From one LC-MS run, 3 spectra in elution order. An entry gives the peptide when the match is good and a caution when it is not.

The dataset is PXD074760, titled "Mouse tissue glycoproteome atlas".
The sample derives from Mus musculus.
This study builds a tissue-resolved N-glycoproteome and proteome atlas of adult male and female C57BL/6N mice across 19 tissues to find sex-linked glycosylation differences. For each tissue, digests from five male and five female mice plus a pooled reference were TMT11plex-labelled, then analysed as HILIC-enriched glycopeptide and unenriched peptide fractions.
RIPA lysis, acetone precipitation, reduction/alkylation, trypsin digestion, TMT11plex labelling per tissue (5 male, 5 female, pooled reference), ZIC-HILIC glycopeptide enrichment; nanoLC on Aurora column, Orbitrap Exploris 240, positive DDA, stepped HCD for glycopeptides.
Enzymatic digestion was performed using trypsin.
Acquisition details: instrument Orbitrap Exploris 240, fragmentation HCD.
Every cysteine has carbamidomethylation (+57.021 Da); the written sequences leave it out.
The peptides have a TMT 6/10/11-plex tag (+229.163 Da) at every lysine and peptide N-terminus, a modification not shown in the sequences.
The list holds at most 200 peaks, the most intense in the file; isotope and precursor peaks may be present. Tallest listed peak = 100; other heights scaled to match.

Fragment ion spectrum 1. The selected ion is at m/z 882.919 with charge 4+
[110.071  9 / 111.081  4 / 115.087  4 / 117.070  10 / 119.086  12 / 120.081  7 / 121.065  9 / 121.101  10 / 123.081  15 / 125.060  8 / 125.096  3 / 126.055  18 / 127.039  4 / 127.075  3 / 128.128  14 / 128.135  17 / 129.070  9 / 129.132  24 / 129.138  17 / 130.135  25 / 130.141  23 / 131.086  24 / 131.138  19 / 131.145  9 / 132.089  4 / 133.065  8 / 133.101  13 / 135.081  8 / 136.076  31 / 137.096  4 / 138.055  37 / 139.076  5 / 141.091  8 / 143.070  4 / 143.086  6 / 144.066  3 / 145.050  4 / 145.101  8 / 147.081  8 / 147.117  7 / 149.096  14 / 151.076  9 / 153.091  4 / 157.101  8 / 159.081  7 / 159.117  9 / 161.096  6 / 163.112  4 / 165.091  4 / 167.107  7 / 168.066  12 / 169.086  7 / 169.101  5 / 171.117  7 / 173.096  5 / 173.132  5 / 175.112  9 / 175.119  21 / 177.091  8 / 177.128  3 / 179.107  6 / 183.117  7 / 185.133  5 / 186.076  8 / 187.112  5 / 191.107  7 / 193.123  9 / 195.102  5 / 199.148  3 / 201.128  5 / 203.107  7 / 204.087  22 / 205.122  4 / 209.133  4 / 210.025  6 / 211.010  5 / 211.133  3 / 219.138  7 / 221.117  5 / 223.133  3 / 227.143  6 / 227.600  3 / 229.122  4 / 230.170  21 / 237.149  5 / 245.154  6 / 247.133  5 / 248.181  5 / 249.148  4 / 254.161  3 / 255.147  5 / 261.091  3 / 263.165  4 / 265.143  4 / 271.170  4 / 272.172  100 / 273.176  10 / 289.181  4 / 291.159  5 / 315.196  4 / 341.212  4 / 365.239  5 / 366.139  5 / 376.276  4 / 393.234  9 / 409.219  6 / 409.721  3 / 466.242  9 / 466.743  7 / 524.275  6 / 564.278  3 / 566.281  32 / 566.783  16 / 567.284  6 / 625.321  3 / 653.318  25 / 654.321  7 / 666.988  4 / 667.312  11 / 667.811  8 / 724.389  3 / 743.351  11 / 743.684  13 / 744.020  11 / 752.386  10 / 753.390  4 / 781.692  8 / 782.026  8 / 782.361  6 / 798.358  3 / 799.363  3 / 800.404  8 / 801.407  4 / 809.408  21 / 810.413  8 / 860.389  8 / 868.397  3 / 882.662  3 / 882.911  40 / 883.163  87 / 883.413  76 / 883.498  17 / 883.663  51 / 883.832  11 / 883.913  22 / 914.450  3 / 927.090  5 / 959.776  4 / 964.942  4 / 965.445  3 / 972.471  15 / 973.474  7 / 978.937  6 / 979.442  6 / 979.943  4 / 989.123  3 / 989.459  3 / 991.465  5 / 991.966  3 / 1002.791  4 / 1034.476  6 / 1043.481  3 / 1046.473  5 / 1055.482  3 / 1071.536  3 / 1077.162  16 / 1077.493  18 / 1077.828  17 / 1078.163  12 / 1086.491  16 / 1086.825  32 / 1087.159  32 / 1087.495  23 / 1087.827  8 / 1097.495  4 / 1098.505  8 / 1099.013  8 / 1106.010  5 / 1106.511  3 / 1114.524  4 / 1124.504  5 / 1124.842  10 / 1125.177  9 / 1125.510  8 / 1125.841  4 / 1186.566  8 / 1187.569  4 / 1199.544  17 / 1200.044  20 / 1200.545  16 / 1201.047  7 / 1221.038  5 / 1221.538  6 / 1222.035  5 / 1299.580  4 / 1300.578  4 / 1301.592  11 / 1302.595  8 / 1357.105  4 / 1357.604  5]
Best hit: YMEVGYVDDTEFVRFDSDAENPRYEPR, probability 0.99
Molecular formula: C153[13C]4H227N38[15N]O52S
Fragment annotation:
120.081 → immonium F
128.128 → reporter
128.135 → reporter
129.132 → reporter
129.138 → reporter
130.135 → reporter
130.141 → reporter
131.138 → reporter
131.145 → reporter
136.076 → immonium Y
175.119 → y1
230.170 → intact tag
254.161 → y2-H2O
255.147 → y2-NH3
261.091 → internal ME
272.172 → y2
273.176 → y2 13C
365.239 → a1
393.234 → b1
409.219 → y6(2+)
409.721 → y6(2+) 13C
466.242 → y7(2+)
466.743 → y7(2+) 13C
524.275 → b2
564.278 → y4
566.281 → y9(2+)
566.783 → y9(2+) 13C
567.284 → y9(2+) 13C2
625.321 → a3
653.318 → b3
654.321 → b3 13C
667.312 → y11(2+)
667.811 → y11(2+) 13C
724.389 → a4
743.351 → y18(3+)
743.684 → y18(3+) 13C
744.020 → y18(3+) 13C2
752.386 → b4
753.390 → b4 13C
781.692 → y19(3+)
782.026 → y19(3+) 13C
782.361 → y19(3+) 13C2
798.358 → y13(2+)
800.404 → y6-NH3
801.407 → y6-NH3 13C
809.408 → b5
810.413 → b5 13C
882.911 → p(4+)
883.163 → p(4+) 13C
883.413 → p(4+) 13C2
883.663 → p(4+) 13C3
914.450 → y7-NH3
972.471 → b6
973.474 → b6 13C
989.123 → b23(3+)
989.459 → b23(3+) 13C
1043.481 → b24(3+)
1055.482 → y17-NH3(2+)
1071.536 → b7
1086.491 → b25(3+)
1086.825 → b25(3+) 13C
1087.159 → b25(3+) 13C2
1087.495 → b25(3+) 13C3
1098.505 → b16(2+)
1099.013 → b16(2+) 13C
1106.010 → y18-NH3(2+)
1106.511 → y18-NH3(2+) 13C
1114.524 → y18(2+)
1186.566 → b8
1187.569 → b8 13C
1199.544 → b18(2+)
1200.044 → b18(2+) 13C
1200.545 → b18(2+) 13C2
1201.047 → b18(2+) 13C3
1221.038 → y20-NH3(2+)
1221.538 → y20-NH3(2+) 13C
1222.035 → y20-NH3(2+) 13C2
1299.580 → b20(2+)
1301.592 → b9
1302.595 → b9 13C

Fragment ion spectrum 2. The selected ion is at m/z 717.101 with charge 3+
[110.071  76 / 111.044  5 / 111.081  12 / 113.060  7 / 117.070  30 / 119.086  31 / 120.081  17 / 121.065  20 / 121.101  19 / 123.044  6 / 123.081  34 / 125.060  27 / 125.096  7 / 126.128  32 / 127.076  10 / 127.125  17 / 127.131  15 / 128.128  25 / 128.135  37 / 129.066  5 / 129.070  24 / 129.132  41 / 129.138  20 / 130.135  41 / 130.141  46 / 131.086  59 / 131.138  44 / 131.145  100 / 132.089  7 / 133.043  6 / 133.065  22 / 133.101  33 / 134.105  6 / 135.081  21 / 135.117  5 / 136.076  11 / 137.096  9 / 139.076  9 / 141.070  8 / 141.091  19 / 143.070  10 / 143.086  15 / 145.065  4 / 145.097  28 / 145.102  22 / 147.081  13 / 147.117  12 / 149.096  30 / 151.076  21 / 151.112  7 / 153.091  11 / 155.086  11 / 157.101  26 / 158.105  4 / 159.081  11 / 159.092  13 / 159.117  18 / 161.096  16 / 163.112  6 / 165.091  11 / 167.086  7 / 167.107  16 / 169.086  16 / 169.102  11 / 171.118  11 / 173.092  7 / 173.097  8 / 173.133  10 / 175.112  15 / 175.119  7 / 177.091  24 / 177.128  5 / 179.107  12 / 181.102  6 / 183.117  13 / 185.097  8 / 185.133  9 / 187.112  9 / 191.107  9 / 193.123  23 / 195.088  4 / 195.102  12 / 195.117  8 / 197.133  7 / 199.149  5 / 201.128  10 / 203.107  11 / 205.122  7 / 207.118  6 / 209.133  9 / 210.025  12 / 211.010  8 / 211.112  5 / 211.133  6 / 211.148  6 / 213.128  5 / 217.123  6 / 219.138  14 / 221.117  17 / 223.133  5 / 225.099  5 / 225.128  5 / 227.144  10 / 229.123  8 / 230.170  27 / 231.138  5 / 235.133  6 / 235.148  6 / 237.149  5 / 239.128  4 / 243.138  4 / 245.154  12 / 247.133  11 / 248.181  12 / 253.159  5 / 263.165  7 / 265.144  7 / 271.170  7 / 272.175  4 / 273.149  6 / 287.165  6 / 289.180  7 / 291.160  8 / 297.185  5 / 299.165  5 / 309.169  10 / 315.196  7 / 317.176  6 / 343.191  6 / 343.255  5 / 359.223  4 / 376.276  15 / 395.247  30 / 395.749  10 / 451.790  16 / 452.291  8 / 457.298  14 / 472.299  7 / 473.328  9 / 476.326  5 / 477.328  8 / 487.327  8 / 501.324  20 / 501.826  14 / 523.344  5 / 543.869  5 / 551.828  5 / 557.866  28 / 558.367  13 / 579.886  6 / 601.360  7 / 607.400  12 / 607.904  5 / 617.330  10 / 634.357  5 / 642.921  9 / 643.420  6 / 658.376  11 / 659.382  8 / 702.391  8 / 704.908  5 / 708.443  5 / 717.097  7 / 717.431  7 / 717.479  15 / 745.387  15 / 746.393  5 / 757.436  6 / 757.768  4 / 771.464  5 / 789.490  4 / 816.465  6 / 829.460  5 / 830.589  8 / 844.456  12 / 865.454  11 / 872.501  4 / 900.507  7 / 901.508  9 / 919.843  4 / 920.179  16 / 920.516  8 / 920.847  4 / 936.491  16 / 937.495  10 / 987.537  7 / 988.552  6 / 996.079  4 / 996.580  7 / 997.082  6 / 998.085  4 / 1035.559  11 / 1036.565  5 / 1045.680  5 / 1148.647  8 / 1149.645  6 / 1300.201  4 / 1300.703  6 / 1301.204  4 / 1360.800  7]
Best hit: SKDIVLVAYGALGTQR, probability 0.90
Molecular formula: C91[13C]8H167N23[15N]2O27
Fragment annotation:
126.128 → reporter
127.125 → reporter
127.131 → reporter
128.128 → reporter
128.135 → reporter
129.132 → reporter
129.138 → reporter
130.135 → reporter
130.141 → reporter
131.138 → reporter
131.145 → reporter
136.076 → immonium Y
175.119 → y1
230.170 → intact tag
395.247 → b3(2+)
395.749 → b3(2+) 13C
451.790 → b4(2+)
452.291 → b4(2+) 13C
501.324 → b5(2+)
501.826 → b5(2+) 13C
557.866 → b6(2+)
558.367 → b6(2+) 13C
607.400 → b7(2+)
607.904 → b7(2+) 13C
642.921 → b8(2+)
643.420 → b8(2+) 13C
702.391 → y7
717.097 → p(3+)
717.431 → p(3+) 13C
789.490 → b3
865.454 → y8
936.491 → y9
937.495 → y9 13C
1035.559 → y10
1036.565 → y10 13C
1148.647 → y11
1149.645 → y11 13C
1360.800 → y13

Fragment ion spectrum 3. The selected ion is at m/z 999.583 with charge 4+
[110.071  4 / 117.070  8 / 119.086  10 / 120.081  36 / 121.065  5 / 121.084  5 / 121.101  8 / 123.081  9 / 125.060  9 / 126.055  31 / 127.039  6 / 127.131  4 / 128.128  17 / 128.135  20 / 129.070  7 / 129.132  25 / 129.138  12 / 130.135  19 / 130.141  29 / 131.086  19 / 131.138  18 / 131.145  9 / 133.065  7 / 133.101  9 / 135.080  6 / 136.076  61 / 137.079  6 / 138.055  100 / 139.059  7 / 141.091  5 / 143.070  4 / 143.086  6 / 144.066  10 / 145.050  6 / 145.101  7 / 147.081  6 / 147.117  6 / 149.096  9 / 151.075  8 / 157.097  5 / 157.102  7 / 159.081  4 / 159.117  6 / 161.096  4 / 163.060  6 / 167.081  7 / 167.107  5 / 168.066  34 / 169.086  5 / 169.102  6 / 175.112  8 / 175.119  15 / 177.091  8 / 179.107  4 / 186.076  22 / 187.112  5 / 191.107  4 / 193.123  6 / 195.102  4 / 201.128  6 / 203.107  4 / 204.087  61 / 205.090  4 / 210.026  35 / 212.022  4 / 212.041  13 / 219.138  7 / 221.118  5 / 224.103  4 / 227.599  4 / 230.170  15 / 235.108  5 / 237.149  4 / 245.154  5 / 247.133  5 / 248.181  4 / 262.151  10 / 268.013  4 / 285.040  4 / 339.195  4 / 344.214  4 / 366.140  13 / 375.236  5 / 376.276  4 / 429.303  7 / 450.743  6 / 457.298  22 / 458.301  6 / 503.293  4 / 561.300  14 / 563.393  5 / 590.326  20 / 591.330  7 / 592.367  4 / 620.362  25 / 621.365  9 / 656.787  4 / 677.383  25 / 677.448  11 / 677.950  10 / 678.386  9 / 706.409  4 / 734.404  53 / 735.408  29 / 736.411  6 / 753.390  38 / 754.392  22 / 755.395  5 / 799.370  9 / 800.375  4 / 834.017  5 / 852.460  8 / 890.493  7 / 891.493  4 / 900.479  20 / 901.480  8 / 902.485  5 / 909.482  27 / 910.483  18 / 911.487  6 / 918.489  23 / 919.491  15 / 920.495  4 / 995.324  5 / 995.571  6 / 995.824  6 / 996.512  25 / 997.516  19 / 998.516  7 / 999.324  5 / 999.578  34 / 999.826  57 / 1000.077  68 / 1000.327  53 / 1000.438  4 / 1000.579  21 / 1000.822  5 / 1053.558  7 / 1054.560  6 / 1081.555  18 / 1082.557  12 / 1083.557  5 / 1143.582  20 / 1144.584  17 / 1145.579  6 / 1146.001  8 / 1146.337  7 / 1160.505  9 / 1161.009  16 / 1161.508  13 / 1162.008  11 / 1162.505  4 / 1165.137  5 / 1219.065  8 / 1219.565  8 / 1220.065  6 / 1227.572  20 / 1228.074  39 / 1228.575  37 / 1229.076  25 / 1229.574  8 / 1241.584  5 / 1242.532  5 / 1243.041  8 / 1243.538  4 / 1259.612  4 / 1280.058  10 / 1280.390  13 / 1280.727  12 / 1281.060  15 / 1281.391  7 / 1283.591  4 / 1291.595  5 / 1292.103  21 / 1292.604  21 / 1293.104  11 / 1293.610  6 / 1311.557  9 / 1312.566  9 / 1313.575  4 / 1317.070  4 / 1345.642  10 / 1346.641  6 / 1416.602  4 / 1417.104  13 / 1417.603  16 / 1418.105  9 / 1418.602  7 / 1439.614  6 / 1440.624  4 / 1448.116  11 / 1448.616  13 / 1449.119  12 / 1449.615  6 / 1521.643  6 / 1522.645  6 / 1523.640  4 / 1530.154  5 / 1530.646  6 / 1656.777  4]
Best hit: GIVVGIKLDQGGAPLAGTNKETTIQGLDGLSER, probability 0.60
Fragment annotation:
127.131 → reporter
128.128 → reporter
128.135 → reporter
129.132 → reporter
129.138 → reporter
130.135 → reporter
130.141 → reporter
131.138 → reporter
131.145 → reporter
175.119 → y1
230.170 → intact tag
561.300 → y5
563.393 → b7(2+)
677.448 → b9(2+)
677.950 → b9(2+) 13C
834.017 → b13(2+)
995.324 → p-NH3(4+)
995.571 → p-NH3(4+) 13C
995.824 → p-NH3(4+) 13C2
999.578 → p(4+)
999.826 → p(4+) 13C
1000.077 → p(4+) 13C2
1000.327 → p(4+) 13C3
1165.137 → y20(2+)